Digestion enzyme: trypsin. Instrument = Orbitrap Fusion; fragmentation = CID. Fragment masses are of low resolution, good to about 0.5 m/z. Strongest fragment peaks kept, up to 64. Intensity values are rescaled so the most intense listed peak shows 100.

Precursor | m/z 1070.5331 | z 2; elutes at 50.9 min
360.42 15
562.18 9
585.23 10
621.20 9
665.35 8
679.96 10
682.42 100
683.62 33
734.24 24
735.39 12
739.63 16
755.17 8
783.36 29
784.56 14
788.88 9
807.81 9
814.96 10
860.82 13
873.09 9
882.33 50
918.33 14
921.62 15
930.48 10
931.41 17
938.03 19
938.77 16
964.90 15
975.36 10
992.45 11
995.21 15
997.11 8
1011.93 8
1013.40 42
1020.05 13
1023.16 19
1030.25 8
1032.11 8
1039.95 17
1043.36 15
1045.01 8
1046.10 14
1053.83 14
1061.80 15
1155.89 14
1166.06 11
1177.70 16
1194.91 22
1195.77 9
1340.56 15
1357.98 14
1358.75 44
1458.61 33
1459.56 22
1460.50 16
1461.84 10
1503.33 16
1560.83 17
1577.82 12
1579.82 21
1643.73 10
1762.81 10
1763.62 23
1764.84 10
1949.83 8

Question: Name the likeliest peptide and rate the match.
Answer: TYIGQGYYNC(cam)HTPSPILR, near certain

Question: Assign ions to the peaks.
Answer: y5 585.23, y6-NH3 665.35, y6 682.42, y6 13C 683.62, b7 783.36, y15-H2O(2+) 873.09, y15(2+) 882.33, y17(2+) 1020.05, b9-NH3 1043.36, p-H2O(2+) 1061.80, b11-NH3 1340.56, b12 1458.61, b12 13C 1459.56, y13 1577.82, y15 1762.81